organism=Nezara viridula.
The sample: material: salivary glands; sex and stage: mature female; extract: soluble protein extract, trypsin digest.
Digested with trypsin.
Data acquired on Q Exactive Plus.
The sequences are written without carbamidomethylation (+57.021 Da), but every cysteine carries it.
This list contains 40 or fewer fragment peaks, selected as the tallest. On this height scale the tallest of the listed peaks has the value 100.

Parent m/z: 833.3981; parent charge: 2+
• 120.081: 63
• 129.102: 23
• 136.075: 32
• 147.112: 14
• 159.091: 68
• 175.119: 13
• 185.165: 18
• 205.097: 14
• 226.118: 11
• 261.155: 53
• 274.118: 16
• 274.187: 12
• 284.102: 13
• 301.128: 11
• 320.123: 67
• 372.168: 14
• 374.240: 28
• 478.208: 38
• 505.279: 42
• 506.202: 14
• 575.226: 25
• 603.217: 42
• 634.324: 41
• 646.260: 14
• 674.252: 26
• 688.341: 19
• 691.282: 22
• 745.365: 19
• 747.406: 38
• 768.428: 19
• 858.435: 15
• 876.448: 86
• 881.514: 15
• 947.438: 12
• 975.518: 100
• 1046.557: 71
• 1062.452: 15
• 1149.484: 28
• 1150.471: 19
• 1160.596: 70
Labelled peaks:
- y(1), 147.112
- y(2), 261.155
- y(3), 374.240
- y(4), 505.279
- y(5), 634.324
- y(6), 747.406
- y(7), 876.448
- y(8), 975.518
- y(9), 1046.557
- y(10), 1160.596
- b(2), 205.097
- b(3), 320.123
- b(4), 506.202
- b(6), 691.282
- y(1)-H2O, 129.102
- y(7)-H2O, 858.435
- b(5)-NH3, 603.217
- b(6)-NH3, 674.252
- a(4), 478.208
- internal WN, 301.128
- internal WNA, 372.168
- imm(F), 120.081
- imm(W), 159.091
Putative peptide: FGDWNAVEIEMLNK (confident)
Mods: none | Theoretical neutral mass: 1664.7868 Da | Error: -3.1 ppm